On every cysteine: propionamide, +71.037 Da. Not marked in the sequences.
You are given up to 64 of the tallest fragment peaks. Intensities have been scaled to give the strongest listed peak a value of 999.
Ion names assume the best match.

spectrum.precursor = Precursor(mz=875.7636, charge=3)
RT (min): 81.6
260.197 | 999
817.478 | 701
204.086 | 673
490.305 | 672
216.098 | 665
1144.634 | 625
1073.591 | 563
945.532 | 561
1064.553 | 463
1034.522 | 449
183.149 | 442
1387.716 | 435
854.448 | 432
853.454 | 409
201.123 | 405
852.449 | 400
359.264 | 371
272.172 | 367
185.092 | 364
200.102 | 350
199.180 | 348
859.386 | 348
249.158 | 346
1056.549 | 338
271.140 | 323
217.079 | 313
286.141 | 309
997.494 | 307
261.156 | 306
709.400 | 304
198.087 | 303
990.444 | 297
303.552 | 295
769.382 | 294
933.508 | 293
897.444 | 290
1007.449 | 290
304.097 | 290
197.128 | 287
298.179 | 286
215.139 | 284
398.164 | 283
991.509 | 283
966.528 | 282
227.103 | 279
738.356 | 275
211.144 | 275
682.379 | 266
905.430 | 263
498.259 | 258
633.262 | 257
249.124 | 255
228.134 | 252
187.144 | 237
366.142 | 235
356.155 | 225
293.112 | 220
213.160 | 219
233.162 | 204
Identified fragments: 260.197: y2 +LK; 359.264: y3 +V; 490.305: y4 +M; 817.478: y7 +DVI; 945.532: y8 +Q; 1073.591: y9 +Q; 1144.634: y10 +A; 1387.716: y12 +DQ; 216.098: b3 +GSA; 633.262: b7; 990.444: b10 +PLM(ox); 198.087: b3-H2O
Likeliest peptide: GSAMQASPLM(ox)FTDQAQQDVIMVLK, 85%; or GSAM(ox)QASPLMFTDQAQQDVIMVLK, 5%
Modified residues: oxidation on M10 | Precursor error: +1.6 ppm | Matched intensity: 30% | Cleavages seen: 11 of 23 | Source protein: Lipopolysaccharide-responsive and beige-like anchor protein (LRBA, A0A3Q1NGY7) | Residues: 2430-2453 | Neutral mass: 2624.269 Da

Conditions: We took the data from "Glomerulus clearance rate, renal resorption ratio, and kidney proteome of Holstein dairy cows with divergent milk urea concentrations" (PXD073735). Species of origin: Bos taurus. Conditions of this sample: strain: German Holstein; material: kidney cortex and medulla; medium: total mixed ration, 15% crude protein. Enzymatic digestion was performed using trypsin. The mass spectrometer was Q Exactive HF.